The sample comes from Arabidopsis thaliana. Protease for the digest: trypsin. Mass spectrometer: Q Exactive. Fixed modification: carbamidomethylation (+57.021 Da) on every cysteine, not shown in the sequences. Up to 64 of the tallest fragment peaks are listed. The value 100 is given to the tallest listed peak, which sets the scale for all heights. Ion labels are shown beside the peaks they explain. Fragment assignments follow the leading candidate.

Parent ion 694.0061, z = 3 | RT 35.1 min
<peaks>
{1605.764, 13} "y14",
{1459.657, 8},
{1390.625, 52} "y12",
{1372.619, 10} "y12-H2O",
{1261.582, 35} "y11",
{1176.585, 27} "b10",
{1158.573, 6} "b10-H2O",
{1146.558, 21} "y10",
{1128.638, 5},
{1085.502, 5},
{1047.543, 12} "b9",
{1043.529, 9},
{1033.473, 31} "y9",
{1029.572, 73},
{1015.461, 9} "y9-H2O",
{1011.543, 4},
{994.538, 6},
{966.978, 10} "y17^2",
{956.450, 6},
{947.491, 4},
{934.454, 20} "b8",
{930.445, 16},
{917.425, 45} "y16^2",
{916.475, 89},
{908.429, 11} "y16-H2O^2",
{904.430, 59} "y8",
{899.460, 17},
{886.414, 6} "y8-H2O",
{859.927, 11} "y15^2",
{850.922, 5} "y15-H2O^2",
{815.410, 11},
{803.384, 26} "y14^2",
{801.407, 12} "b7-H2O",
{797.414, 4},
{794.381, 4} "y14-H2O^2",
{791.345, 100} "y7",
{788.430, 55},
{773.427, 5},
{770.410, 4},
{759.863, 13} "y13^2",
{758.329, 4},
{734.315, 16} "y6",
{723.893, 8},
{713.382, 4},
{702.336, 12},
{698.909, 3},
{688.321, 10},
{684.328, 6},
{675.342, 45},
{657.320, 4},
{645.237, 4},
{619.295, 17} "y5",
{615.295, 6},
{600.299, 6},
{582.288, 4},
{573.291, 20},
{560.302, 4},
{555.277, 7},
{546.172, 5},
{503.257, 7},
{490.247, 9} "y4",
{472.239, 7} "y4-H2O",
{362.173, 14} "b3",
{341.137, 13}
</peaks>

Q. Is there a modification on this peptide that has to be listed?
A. No modifications to list.

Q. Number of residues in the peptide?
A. 18 residues.

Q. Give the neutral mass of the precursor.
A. That works out to 2078.996 Da: (m/z − 1.00728) × 3.

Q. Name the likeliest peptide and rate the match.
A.
#1 FVDISKEDLELGDEDEVK (firm)

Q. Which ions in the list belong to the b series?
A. b3, b8, b9 and b10.

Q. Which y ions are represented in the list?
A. y4, y5, y6, y7, y8, y9, y10, y11, y12, y13, y14, y15, y16 and y17.

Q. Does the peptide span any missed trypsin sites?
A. n = 1; after K6.

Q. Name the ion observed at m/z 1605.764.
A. The peak at m/z 1605.764 is the ion y14, which here means the last 14 residues (SKEDLELGDEDEVK), charge 1+.